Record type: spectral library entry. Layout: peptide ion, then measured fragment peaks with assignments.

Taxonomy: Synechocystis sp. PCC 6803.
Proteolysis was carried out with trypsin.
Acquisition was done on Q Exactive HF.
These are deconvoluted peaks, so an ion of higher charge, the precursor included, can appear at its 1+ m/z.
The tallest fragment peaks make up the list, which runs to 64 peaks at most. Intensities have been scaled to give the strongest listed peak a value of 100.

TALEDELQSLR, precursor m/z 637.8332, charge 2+
100.05	7	?
101.07	3	imm(Q)
102.06	7	imm(E)
109.06	3	?
109.30	2	?
115.08	2	?
117.05	4	?
120.08	3	?
121.10	3	?
123.08	6	?
128.07	3	?
130.05	3	?
131.07	7	?
133.09	100	?
135.09	6	?
145.10	42	a2
153.03	5	?
157.13	3	int. AL-28
173.09	77	b2
175.12	9	y1
177.11	20	?
182.52	2	?
185.13	3	int. AL
202.64	3	?
205.80	2	?
215.14	15	int. LE-28
215.47	28	?
215.48	5	?
221.14	8	?
225.23	2	?
226.03	3	?
241.15	6	?
243.13	20	int. LE
245.08	4	int. ED
286.18	11	b3
293.96	3	?
311.11	3	?
334.43	2	?
358.16	6	int. LED
364.95	2	?
375.23	12	y3
381.64	3	?
382.82	2	?
392.11	3	?
405.23	2	?
405.84	3	?
419.49	2	?
434.21	3	?
486.27	5	y4-17
503.29	16	y4
587.22	3	?
616.38	15	y5
734.38	4	?
737.87	3	?
745.42	8	y6
763.36	3	?
833.25	3	?
860.45	80	y7
919.04	3	?
971.47	3	y8-18
989.49	81	y8
1027.46	3	?
1102.57	37	y9
1175.91	4	?
ID confidence: 99%

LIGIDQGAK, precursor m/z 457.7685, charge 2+
101.07	1	imm(Q)
120.08	2	?
123.08	4	?
129.10	6	y1-18
130.09	2	y1-17
133.09	10	?
136.08	4	?
143.12	5	int. IG-28
147.11	5	y1
171.11	2	int. IG
175.12	2	?
177.11	2	?
187.14	11	?
195.12	3	?
199.18	87	a2
214.02	11	?
214.03	3	?
217.11	2	?
218.15	1	y2
227.18	13	b2
229.07	1	?
244.09	2	int. DQ
261.13	2	?
264.91	3	?
275.17	10	y3
281.89	2	?
284.20	3	b3
301.11	1	int. DQG
340.94	2	?
385.22	3	y4-18
386.20	6	y4-17
403.23	12	y4
410.20	1	?
411.22	7	?
412.15	1	?
471.22	2	?
497.23	1	?
514.26	1	?
518.26	13	y5
542.26	2	?
631.34	4	y6
653.32	1	?
670.35	2	y7-18
688.36	100	y7
801.44	11	y8
ID confidence: 99%

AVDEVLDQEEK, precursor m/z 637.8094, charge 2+
100.82	2	?
106.46	2	?
107.05	2	?
110.07	6	?
123.49	2	?
128.07	8	?
129.10	12	y1-18
130.09	5	y1-17
136.08	7	?
143.12	100	a2
147.11	7	y1
147.53	2	?
162.23	2	?
171.11	37	b2
185.16	2	int. VL-28
189.48	2	?
211.02	2	?
213.16	2	int. VL
215.10	2	int. VD
215.26	14	?
215.27	8	?
217.08	4	int. DE-28
220.32	2	?
224.42	2	?
229.62	2	?
245.08	27	int. DE
245.45	2	?
253.09	5	?
258.11	2	int. QE
258.14	4	a3
262.14	3	?
266.11	2	?
276.15	5	y2
286.14	15	b3
301.82	4	?
316.15	4	?
324.82	2	?
344.14	16	int. VDE
357.18	3	int. LDQ
359.27	2	?
373.13	2	int. DQE
387.19	7	y3-18
405.20	5	y3
415.18	19	b4
458.02	2	?
468.25	2	?
486.22	2	int. LDQE
486.26	2	a5
514.25	5	b5
516.23	6	y4-17
533.26	11	y4
615.26	2	?
646.03	2	?
648.28	29	y5
703.51	2	?
756.34	2	?
761.37	47	y6
860.44	28	y7
989.48	12	y8
1030.00	2	?
1086.49	2	y9-18
1104.50	58	y9
1180.51	2	?
1250.51	2	?
ID confidence: 99%